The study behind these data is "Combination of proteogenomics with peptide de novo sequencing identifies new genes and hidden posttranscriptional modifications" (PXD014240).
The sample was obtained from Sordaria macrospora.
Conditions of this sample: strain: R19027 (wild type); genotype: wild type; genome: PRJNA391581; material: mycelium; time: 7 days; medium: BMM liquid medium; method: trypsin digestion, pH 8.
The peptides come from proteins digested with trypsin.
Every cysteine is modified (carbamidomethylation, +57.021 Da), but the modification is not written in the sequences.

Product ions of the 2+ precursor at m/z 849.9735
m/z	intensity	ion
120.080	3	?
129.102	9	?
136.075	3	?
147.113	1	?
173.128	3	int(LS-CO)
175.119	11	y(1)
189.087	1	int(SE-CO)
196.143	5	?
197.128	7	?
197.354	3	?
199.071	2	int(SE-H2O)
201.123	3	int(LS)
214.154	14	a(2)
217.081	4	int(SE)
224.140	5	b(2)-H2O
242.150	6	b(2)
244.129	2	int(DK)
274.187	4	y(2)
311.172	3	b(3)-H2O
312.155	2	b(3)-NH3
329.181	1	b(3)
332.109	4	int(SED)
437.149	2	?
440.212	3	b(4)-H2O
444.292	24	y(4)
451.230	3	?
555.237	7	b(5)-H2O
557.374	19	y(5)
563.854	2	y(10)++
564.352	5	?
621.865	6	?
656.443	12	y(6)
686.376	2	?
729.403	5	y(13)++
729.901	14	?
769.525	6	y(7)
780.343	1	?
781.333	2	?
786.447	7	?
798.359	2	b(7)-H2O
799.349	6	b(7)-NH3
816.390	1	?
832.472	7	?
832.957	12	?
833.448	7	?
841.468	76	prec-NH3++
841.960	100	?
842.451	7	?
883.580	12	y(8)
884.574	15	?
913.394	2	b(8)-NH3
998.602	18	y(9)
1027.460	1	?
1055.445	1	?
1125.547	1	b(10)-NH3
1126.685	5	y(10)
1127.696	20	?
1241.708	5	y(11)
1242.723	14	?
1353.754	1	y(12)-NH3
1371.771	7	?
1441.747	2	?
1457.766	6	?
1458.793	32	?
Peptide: QLSEDKDNLVIGLVR, 0.99
Calculated monoisotopic mass: 1697.9312 Da | Cleavages seen: 12 of 14 | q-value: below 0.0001 | Source protein: Short chain dehydrogenase (SMACR_01191, A0A8S8ZXZ9) | Residues: 20-34 | Species: Sordaria macrospora | Residues the ladder does not order: Q1-L2, G12-L13